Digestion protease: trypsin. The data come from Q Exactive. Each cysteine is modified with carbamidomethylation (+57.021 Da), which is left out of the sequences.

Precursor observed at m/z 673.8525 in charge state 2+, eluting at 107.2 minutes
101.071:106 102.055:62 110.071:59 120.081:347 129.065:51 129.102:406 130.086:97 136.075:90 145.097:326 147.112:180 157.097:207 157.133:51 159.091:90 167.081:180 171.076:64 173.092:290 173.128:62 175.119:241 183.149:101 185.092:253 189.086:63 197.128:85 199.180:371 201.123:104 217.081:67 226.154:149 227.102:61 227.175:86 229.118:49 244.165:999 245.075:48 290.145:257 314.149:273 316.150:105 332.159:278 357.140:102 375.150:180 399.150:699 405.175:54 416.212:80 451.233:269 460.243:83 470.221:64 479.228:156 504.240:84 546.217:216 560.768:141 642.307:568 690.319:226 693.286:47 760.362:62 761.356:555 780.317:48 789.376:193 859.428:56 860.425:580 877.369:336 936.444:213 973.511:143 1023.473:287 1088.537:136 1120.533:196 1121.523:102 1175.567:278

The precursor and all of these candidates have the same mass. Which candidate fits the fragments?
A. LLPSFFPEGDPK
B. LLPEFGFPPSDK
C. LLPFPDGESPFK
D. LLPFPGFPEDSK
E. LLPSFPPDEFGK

Best fit: A

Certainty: 99%
Assignments:
ion	m/z
y1	147.112
y2	244.165
y4	416.212
y6	642.307
y7	789.376
y8	936.444
y9	1023.473
y10	1120.533
y10^2	560.768
b2	227.175
y1-H2O	129.102
y1-NH3	130.086
y2-H2O	226.154
a2	199.180
int PSF-H2O	314.149
int PSF	332.159
int PEGD	399.150
int PSFF	479.228
immonium E	102.055
immonium F	120.081